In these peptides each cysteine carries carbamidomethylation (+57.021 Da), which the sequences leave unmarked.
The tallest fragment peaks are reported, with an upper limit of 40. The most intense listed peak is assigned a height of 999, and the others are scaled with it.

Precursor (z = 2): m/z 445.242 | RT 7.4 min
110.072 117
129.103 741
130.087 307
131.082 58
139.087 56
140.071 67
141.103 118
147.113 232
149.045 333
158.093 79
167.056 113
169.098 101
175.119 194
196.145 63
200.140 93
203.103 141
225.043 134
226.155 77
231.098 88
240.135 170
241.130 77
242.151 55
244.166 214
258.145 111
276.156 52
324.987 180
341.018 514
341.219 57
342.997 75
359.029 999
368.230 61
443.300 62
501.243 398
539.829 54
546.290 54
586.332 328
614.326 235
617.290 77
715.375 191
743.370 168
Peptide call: QLTDREK
Match probability: 0.50
Lower-ranked matches: TRENLEK (prob. 0.15); none of these (prob. 0.35)
Neutral mass: 888.469 Da
Matched peaks for the first candidate: y1-18 129.103 | a5 586.332 | y1-17 130.087 | b5 614.326 | y1 147.113 | a6 715.375 | b6 743.370 | y2-18 258.145 | b2 242.151 | y2 276.156

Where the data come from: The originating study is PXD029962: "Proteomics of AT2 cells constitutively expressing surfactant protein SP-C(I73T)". The material is from Mus musculus. Conditions of this sample: strain: C57BL/6J; material: isolated lung alveolar type 2 cells; genotype: Sftpc I73T knock-in (I73T/CreERT). Proteins were proteolysed with trypsin. The spectra come from Q Exactive HF, and fragmentation was by HCD.